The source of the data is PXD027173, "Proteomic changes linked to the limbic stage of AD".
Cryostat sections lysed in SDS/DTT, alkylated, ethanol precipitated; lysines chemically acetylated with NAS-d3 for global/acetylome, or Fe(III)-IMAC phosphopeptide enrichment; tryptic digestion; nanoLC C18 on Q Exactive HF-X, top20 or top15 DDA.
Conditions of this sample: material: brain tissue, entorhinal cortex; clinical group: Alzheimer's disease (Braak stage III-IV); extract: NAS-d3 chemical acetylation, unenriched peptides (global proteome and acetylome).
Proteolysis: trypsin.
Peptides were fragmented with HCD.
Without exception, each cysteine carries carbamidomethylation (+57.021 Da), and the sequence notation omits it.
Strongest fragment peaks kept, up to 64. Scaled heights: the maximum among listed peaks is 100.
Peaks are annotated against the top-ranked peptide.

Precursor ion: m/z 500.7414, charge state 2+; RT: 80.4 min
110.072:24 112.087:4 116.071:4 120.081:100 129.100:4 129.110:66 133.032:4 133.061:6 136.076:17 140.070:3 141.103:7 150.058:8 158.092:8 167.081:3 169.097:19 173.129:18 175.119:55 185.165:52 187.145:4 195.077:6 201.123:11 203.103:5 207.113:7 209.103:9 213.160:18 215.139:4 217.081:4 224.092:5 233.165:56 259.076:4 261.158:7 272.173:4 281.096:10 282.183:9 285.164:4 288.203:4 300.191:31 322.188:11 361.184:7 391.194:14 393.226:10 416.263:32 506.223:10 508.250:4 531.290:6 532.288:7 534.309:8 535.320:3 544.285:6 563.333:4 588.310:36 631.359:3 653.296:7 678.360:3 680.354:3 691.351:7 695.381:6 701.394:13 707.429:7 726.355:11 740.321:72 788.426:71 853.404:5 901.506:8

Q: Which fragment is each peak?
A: 175.12 is y1 +R; 391.19 is y3 +TD; 506.22 is y4 +D; 653.30 is y5 +F; 740.32 is y6 +S; 853.40 is y7 +I; 261.16 is b2 +FI; 158.09 is y1-NH3; 233.17 is a2; 112.09 is imm R-NH3; 120.08 is imm F

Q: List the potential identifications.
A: FISFDTDR
Match probability: 99%

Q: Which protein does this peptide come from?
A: Sorcin (SRI, P30626), residues 109 to 116.

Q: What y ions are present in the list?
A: y1, y3, y4, y5, y6 and y7.